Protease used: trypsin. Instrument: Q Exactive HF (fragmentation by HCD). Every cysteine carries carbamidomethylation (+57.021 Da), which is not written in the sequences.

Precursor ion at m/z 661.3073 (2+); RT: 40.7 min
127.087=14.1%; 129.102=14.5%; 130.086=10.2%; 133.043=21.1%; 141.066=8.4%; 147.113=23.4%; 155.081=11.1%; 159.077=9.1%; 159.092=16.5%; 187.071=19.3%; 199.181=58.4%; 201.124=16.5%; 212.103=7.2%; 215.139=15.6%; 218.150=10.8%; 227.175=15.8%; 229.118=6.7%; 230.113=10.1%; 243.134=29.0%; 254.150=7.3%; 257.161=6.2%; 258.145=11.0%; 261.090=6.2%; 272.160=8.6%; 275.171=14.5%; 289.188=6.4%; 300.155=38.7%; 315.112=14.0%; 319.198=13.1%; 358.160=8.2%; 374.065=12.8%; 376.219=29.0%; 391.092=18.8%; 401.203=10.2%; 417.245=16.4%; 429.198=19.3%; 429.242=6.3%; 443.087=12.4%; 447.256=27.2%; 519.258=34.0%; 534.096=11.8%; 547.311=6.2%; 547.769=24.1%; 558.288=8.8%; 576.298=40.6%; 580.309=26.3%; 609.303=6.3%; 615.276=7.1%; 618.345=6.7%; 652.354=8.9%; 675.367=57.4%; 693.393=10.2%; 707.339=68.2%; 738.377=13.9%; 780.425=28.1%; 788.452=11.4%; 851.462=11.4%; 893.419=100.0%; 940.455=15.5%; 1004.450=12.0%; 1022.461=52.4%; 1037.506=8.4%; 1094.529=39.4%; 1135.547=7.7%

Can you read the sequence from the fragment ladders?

Precursor neutral mass is 1320.600 Da (m/z 661.3073, charge state 2+).

y-ion ladder, read starting at the C-terminus, from H2O plus a proton (19.018):
y1 147.113: +128.095 = K
y2 275.171: +128.058 = Q
y3 376.219: +101.048 = T
y4 447.256: +71.037 = A
y5 576.298: +129.042 = E
y6 707.339: +131.041 = M
y7 893.419: +186.080 = W
y8 1022.461: +129.042 = E
y9 1135.547: +113.086 = L/I
Difference between MH+ and the last y ion: 186.06 = possibly W, or A + D, or E + G (order not shown)

b series, read from the N-terminus, beginning at a proton (1.007):
b 187.071: +186.064 = possibly W, or A + D, or E + G (order not shown)
b 300.155: +113.084 = L/I
b 429.198: +129.043 = E
b 615.276: +186.078 = W

What the steps support is <186.064>LEWMEATQK; they leave the rest open. Any L could be I.

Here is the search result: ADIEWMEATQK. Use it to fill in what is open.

The gap of 186.064 is AD, calculated 186.064.
Total: 1320.602 Da calculated, 1320.600 Da from the precursor.

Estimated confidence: high, 99%
Explained peaks:
- 129.102: y1-H2O
- 130.086: y1-NH3
- 147.113: y1
- 159.077: a2
- 159.092: imm. W
- 187.071: b2
- 201.124: internal DI-CO
- 212.103: internal TQ-H2O
- 215.139: internal IE-CO
- 229.118: internal DI
- 230.113: internal TQ
- 243.134: internal IE
- 257.161: y2-H2O
- 258.145: y2-NH3
- 261.090: internal ME
- 272.160: a3
- 275.171: y2
- 300.155: b3
- 358.160: internal DIE
- 376.219: y3
- 401.203: a4
- 429.198: b4
- 429.242: y4-H2O
- 447.256: y4
- 558.288: y5-H2O
- 576.298: y5
- 615.276: b5
- 707.339: y6
- 893.419: y7
- 1004.450: y8-H2O
- 1022.461: y8
- 1135.547: y9